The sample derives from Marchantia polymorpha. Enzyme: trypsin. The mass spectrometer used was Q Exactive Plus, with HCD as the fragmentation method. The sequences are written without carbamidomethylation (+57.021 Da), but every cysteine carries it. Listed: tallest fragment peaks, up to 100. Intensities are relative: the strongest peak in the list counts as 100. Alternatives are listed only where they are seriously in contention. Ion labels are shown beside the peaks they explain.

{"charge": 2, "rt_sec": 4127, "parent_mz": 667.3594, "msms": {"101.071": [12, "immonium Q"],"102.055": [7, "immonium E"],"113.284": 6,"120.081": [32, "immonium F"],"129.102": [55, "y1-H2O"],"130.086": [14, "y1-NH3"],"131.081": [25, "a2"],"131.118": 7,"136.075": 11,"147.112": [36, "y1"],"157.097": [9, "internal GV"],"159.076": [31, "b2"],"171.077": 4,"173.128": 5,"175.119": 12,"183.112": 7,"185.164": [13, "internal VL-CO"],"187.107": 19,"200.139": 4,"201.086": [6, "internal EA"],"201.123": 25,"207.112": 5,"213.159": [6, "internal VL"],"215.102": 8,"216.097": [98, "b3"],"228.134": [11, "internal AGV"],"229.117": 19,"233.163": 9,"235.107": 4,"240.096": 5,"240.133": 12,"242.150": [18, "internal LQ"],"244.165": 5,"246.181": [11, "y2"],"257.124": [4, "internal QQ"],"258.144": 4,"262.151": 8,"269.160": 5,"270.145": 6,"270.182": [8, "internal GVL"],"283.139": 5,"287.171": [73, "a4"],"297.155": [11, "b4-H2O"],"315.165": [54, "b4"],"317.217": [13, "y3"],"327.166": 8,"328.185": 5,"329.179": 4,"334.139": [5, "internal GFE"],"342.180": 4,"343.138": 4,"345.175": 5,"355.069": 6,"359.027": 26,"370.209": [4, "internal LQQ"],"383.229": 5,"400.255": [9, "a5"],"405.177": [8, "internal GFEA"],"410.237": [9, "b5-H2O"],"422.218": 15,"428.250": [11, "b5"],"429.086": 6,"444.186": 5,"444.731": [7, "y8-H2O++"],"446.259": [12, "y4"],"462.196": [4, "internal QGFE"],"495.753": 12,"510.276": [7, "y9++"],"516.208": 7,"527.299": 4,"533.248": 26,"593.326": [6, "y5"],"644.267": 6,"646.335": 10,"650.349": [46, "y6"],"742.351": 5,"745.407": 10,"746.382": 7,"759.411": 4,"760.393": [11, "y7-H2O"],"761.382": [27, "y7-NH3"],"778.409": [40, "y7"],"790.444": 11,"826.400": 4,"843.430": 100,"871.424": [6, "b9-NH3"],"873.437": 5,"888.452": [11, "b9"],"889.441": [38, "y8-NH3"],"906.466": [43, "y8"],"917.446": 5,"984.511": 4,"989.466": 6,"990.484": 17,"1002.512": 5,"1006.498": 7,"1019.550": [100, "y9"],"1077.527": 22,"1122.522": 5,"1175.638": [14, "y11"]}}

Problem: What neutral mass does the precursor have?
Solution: It comes to 1332.704 Da, via (m/z − 1.00728) × 2.

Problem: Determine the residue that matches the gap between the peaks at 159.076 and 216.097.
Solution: The gap comes to 57.021. The residue that fits is glycine (G), residue mass 57.021.

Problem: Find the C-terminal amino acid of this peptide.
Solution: Lysine (K)

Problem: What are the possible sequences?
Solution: SAGVLQQGFEAVK
Assignment confidence: almost certain